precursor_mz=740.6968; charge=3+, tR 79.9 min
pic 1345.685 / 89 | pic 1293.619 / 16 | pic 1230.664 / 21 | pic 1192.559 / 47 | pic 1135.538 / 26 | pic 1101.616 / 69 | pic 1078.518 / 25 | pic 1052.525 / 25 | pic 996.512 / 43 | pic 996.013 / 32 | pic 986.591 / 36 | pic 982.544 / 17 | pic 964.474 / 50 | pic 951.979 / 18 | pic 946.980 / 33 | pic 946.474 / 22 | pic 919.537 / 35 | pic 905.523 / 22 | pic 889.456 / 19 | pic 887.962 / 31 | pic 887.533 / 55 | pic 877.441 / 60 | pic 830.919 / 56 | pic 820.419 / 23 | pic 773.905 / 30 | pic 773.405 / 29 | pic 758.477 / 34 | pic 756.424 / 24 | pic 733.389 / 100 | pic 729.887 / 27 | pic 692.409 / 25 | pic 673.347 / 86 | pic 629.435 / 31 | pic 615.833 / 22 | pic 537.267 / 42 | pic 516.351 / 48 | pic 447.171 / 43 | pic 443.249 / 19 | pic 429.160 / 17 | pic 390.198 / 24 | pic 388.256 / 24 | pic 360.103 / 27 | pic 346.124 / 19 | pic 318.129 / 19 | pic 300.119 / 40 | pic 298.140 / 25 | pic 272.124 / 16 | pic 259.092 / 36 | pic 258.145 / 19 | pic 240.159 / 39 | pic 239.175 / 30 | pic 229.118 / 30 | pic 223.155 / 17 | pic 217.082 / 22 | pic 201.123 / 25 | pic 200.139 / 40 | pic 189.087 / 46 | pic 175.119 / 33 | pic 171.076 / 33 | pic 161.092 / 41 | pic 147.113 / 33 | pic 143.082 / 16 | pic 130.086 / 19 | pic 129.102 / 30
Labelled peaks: 147.113 -> y1 | 388.256 -> y3 | 516.351 -> y4 | 629.435 -> y5 | 758.477 -> y6 | 986.591 -> y8 | 1101.616 -> y9 | 1230.664 -> y10 | 615.833 -> y10++ | 1345.685 -> y11 | 673.347 -> y11++ | 729.887 -> y12++ | 773.405 -> y13++ | 830.919 -> y14++ | 951.979 -> y16++ | 189.087 -> b2 | 318.129 -> b3 | 447.171 -> b4 | 129.102 -> y1-H2O | 130.086 -> y1-NH3 | 258.145 -> y2-NH3 | 171.076 -> b2-H2O | 300.119 -> b3-H2O | 429.160 -> b4-H2O | 161.092 -> a2 | 201.123 -> internal SL | 217.082 -> internal SE | 229.118 -> internal ID | 259.092 -> internal EE | 346.124 -> internal SEE | 360.103 -> internal N[Deamidated]ED | 773.905 -> y13++ 13C
Best match: TSEEIDSLN[Deamidated]EDVEEIKLQK [confident, 99%]
Molecular formula: C93H154N22O40; Theoretical neutral mass: 2219.0693 Da; Error: -0.3 ppm; Bond coverage: 15 of 18; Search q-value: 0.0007; From protein: Structural maintenance of chromosomes protein 2 (SMC2, P38989); Observed mass: 2219.069 Da

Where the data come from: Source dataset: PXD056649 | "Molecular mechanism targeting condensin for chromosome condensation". Taxon: Saccharomyces cerevisiae. Sample details: material: recombinant full-length Sgo1 with condensin holo-complex; treatment: BS3 crosslinking; extract: gel band, GluC then trypsin digest. Proteins were digested with trypsin. Recorded on Orbitrap Fusion Lumos.